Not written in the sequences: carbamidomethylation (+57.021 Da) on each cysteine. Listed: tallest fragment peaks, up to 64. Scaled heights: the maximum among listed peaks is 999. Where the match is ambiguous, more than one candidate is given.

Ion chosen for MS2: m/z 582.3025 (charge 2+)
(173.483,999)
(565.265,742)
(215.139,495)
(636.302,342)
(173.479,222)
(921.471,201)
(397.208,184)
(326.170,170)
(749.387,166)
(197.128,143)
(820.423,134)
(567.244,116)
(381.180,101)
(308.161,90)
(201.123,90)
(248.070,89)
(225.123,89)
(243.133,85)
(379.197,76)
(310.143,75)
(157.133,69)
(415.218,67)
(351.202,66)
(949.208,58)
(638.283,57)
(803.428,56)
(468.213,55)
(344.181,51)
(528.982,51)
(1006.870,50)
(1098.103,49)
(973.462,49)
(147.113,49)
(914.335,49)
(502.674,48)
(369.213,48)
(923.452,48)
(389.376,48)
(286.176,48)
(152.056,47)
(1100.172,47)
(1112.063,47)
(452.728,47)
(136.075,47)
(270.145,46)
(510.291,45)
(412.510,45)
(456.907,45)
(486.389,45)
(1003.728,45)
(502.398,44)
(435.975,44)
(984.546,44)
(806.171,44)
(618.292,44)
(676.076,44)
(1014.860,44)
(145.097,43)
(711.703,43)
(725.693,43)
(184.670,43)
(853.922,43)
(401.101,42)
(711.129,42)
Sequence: EITALAPSAM[Dioxidation]K, 0.90
Modified residues: dioxidation on M10 | Elemental formula: C49H86N12O18S | Theoretical neutral mass: 1162.5904 Da | Error: +0.1 ppm | Explained intensity: 48% | Backbone bonds with an ion: 9 of 10 | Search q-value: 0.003
Assigned peaks:
(173.483,999) = unknown
(565.265,742) = y5
(215.139,495) = a2
(636.302,342) = y6
(173.479,222) = unknown
(921.471,201) = y9
(397.208,184) = b4-18
(326.170,170) = b3-18
(749.387,166) = y7
(197.128,143) = unknown
(820.423,134) = y8
(567.244,116) = unknown
(381.180,101) = y3
(308.161,90) = unknown
(201.123,90) = unknown
(248.070,89) = unknown
(225.123,89) = b2-18
(243.133,85) = b2
(379.197,76) = unknown
(310.143,75) = y2
(157.133,69) = unknown
(415.218,67) = b4
(351.202,66) = unknown
(949.208,58) = unknown
(638.283,57) = unknown
(803.428,56) = unknown
(468.213,55) = y4
(344.181,51) = b3
(528.982,51) = unknown
(1006.870,50) = unknown
(1098.103,49) = unknown
(973.462,49) = unknown
(147.113,49) = y1
(914.335,49) = unknown
(502.674,48) = unknown
(369.213,48) = int. LAPS
(923.452,48) = unknown
(389.376,48) = unknown
(286.176,48) = int. ITA
(152.056,47) = unknown
(1100.172,47) = unknown
(1112.063,47) = unknown
(452.728,47) = y9-17(2+)
(136.075,47) = unknown
(270.145,46) = unknown
(510.291,45) = b5-18
(412.510,45) = unknown
(456.907,45) = unknown
(486.389,45) = unknown
(1003.728,45) = unknown
(502.398,44) = unknown
(435.975,44) = unknown
(984.546,44) = unknown
(806.171,44) = unknown
(618.292,44) = y6-18
(676.076,44) = unknown
(1014.860,44) = unknown
(145.097,43) = unknown
(711.703,43) = unknown
(725.693,43) = unknown
(184.670,43) = unknown
(853.922,43) = unknown
(401.101,42) = unknown
(711.129,42) = unknown

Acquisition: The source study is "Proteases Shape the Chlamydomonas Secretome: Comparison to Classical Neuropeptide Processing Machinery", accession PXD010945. Species of origin: Chlamydomonas reinhardtii. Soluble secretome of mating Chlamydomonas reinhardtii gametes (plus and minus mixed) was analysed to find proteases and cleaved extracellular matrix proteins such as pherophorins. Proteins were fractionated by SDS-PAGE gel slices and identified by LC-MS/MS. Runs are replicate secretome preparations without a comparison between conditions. The sample: material: soluble secretome of mating gametes; extract: SDS-PAGE gel slice, tryptic digest. Digested with trypsin. For these measurements the instrument was Orbitrap Fusion and fragmentation was done by HCD.